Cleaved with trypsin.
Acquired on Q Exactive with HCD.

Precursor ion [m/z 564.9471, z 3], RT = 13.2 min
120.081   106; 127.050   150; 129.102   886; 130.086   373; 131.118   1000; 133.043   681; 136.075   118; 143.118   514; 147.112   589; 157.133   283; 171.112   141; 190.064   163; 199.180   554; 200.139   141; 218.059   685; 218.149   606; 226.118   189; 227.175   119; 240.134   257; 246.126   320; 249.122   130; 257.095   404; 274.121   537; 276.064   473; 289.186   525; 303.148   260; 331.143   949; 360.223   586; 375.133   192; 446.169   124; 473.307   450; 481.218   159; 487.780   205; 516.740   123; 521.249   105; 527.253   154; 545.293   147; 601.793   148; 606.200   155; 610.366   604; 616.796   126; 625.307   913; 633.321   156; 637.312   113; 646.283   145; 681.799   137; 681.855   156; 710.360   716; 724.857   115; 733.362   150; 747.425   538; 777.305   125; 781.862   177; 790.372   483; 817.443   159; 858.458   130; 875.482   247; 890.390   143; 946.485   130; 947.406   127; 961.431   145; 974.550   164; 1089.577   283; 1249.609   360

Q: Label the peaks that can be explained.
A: y1 +K (147.112), y2 +A (218.149), y3 +A (289.186), y4 +A (360.223), y5 +L (473.307), y6 +H (610.366), y7 +H (747.425), y8 +Q (875.482), y9 +V (974.550), y9^2+ (487.780), y10 +D (1089.577), y10^2+ (545.293), y11 +C[Carbamidomethyl] (1249.609), y11^2+ (625.307), y12^2+ +I (681.855), y13^2+ +G (710.360), y14^2+ +C[Carbamidomethyl] (790.372), y14^3+ (527.253), b2 +IC[Carbamidomethyl] (274.121), b3 +G (331.143), y1-H2O (129.102), y1-NH3 (130.086), y2-H2O (200.139), y8-NH3 (858.458), y11-NH3^2+ (616.796), y14-NH3^2+ (781.862), a2 (246.126), a3 (303.148), GI-CO internal (143.118), GI internal (171.112), C[Carbamidomethyl]G-CO internal (190.064), C[Carbamidomethyl]G internal (218.059), C[Carbamidomethyl]D internal (276.064), C[Carbamidomethyl]DV internal (375.133), GIC[Carbamidomethyl]D internal (446.169), immonium C(cam) (133.043)

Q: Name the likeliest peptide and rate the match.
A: IC[Carbamidomethyl]GIC[Carbamidomethyl]DVQHHLAAAK (secure)